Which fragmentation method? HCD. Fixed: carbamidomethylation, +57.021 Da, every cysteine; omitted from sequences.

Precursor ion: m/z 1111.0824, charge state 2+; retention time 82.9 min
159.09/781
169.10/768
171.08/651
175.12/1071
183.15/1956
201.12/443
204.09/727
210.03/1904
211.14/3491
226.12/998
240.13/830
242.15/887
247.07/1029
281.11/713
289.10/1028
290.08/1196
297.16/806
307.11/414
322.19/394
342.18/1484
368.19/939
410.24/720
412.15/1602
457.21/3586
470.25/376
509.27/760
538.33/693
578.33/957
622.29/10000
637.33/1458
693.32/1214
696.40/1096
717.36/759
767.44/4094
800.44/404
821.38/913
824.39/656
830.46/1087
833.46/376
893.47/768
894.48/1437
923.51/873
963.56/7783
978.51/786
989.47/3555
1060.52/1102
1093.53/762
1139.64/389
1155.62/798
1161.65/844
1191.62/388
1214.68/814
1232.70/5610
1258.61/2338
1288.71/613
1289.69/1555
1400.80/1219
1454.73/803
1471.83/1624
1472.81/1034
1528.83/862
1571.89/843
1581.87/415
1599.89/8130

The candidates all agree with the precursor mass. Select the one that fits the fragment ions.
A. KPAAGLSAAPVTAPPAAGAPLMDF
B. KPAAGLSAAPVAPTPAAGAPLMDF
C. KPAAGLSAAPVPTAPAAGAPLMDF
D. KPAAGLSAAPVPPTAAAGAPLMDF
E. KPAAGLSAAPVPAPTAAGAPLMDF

Chosen: C (KPAAGLSAAPVPTAPAAGAPLMDF). Matched b and y ions per candidate: 18 for A, 18 for B, 20 for C, 16 for D and 16 for E.

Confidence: 99%
Peak annotations:
m/z 169.10: int(PA)
m/z 183.15: int(PL-CO)
m/z 201.12: int(LS)
m/z 211.14: int(PL)
m/z 226.12: int(GAP)
m/z 240.13: int(PAA)
m/z 242.15: int(AGL)
m/z 247.07: int(MD)
m/z 281.11: y2
m/z 297.16: int(PAAG)
m/z 342.18: int(PLM)
m/z 368.19: int(PAAGA)
m/z 410.24: int(PAAGL)
m/z 412.15: y3
m/z 457.21: int(PLMD)
m/z 509.27: int(PTAPAA)
m/z 538.33: b6
m/z 622.29: y5
m/z 693.32: y6
m/z 696.40: b8
m/z 767.44: b9
m/z 800.44: b19++
m/z 821.38: y8
m/z 963.56: b11
m/z 989.47: y10
m/z 1060.52: y11
m/z 1161.65: b13
m/z 1214.68: b14-H2O
m/z 1232.70: b14
m/z 1258.61: y13
m/z 1400.80: b16
m/z 1454.73: y15
m/z 1471.83: b17
m/z 1528.83: b18
m/z 1571.89: a19
m/z 1581.87: b19-H2O
m/z 1599.89: b19